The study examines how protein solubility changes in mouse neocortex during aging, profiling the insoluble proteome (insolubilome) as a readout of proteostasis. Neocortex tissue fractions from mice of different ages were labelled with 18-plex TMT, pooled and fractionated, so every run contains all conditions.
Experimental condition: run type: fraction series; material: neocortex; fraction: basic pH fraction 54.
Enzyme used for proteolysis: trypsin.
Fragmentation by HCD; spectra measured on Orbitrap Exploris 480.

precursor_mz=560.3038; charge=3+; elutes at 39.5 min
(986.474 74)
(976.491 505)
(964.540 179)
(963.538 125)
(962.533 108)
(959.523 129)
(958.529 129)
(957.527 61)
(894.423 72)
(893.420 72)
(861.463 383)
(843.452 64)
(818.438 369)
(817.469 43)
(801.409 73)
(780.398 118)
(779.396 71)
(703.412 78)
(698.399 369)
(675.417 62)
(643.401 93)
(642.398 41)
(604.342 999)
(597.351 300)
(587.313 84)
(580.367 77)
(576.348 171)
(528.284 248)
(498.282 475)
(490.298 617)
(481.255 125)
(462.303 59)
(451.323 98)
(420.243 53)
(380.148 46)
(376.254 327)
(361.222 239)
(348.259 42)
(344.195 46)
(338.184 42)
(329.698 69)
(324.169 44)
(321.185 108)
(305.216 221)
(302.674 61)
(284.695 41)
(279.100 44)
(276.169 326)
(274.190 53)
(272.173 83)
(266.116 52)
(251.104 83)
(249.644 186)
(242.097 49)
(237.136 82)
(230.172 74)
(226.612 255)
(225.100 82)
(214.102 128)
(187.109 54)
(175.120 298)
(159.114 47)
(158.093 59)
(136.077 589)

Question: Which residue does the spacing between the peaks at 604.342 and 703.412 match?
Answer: The interval measures 99.070 and matches valine (V), residue mass 99.068.

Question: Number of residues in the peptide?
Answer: Peptide length = 12 residues.

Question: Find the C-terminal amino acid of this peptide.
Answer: Arginine, symbol R.

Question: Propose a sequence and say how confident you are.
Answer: [+304.2071]-ANNVDYTVHSVR
Conf.: secure, 99%

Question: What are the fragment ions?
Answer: y1 175.120, y2 274.190, y3 361.222, y4 498.282, y4(2+) 249.644, y5 597.351, y6 698.399, y7 861.463, y8 976.491, b1 376.254, b2 490.298, b3 604.342, b4 703.412, b5 818.438, y1-NH3 158.093, y3-NH3 344.195, y4-NH3 481.255, y7-H2O 843.452, b3-NH3 587.313, b5-NH3 801.409, a1 348.259, a2 462.303, a3 576.348, a4 675.417, int SV-CO 159.114, int SV 187.109, int HS 225.100, int VH 237.136, int DY-CO 251.104, int DY 279.100, int VHS 324.169, int TVH 338.184, int DYT 380.148, imm(Y) 136.077, whole tag 305.216

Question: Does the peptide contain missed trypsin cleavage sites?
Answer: None present.

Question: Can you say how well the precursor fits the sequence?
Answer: The calculated m/z comes out at 560.2993, for an error of +8.1 ppm.